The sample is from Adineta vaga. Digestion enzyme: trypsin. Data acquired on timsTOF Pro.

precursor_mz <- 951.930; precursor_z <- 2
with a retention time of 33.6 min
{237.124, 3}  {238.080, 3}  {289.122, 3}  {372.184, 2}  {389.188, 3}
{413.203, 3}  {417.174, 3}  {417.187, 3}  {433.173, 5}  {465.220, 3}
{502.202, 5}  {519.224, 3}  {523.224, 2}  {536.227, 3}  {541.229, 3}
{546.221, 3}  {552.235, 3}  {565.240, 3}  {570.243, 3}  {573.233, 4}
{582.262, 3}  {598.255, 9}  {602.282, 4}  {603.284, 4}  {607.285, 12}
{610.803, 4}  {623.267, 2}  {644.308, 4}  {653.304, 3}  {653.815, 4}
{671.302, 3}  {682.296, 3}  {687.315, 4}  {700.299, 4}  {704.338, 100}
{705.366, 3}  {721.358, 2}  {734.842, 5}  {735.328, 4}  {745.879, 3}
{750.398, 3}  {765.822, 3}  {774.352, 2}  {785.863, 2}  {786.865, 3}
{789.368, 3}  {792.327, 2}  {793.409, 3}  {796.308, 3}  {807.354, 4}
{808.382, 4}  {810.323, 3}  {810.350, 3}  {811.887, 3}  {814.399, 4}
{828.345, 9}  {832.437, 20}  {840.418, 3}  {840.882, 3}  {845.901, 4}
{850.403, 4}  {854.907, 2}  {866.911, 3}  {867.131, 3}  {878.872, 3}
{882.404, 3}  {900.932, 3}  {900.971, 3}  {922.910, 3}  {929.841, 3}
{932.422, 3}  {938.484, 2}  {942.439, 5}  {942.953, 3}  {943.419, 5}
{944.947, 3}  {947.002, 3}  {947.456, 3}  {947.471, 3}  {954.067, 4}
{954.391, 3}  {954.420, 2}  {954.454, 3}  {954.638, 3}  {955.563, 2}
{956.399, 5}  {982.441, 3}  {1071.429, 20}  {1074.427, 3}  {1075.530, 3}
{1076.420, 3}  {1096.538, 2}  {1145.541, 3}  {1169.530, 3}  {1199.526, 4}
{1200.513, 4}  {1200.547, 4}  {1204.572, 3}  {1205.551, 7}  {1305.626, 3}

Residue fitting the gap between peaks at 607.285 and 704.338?
The observed gap, 97.053, agrees with the residue mass of proline (P), 97.053.

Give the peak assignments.
| m/z | ion |
|---|---|
| 607.285 | y5 |
| 704.338 | y6 +P |
| 832.437 | y7 +K |
| 947.456 | y8 +D |
| 1075.530 | y9 +Q |
| 1204.572 | y10 +E |
| 1305.626 | y11 +T |
| 653.304 | y11 2+ |
| 734.842 | y12 2+ +Y |
| 598.255 | b5 |
| 828.345 | b7 +TE |
| 956.399 | b8 +Q |
| 1071.429 | b9 +D |
| 1199.526 | b10 +K |
| 807.354 | b14 2+ |
| 687.315 | y6-NH3 |
| 465.220 | y8-H2O 2+ |
| 644.308 | y11-H2O 2+ |
| 840.882 | y14-H2O 2+ |
| 417.174 | b4-H2O |
| 810.323 | b7-H2O |
| 943.419 | precursor-NH3 2+ |
| 433.173 | int PGYD |

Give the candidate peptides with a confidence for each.
* FGETYTEQDKPPGYDR: 99%

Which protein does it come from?
Dolichyl-diphosphooligosaccharide--protein glycosyltransferase subunit STT3A (EDS130_LOCUS2669, A0A813PYL8, Adineta ricciae), residues 667 to 682; it is shared, with other genes numbering 4.

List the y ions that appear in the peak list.
y5, y6, y7, y8, y9, y10, y11 and y12.